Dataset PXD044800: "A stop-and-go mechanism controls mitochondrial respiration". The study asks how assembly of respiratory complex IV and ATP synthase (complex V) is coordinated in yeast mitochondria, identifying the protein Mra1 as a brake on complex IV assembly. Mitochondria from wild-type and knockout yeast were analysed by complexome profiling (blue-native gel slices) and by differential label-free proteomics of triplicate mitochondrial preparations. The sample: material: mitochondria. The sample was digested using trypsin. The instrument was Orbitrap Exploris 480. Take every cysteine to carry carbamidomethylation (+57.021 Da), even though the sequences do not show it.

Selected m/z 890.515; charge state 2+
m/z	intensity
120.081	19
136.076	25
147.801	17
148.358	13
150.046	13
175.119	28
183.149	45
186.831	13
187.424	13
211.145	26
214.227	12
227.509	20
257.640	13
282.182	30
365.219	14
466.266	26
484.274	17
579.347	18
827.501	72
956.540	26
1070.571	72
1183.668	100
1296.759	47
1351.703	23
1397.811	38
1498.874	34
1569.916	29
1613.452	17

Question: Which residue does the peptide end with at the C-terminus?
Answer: Arginine (R)

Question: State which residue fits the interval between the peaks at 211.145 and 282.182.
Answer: The spacing comes out at 71.037. That corresponds to alanine (A), residue mass 71.037.

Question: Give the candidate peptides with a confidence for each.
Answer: PIATTILNEPTVIIER (almost certain)

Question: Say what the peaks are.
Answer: 175.119: y1; 183.149: a2; 211.145: b2; 282.182: b3; 365.219: b4-H2O; 466.266: b5-H2O; 484.274: b5; 579.347: b6-H2O; 827.501: y7; 956.540: y8; 1070.571: y9; 1183.668: y10; 1296.759: y11; 1397.811: y12; 1498.874: y13; 1569.916: y14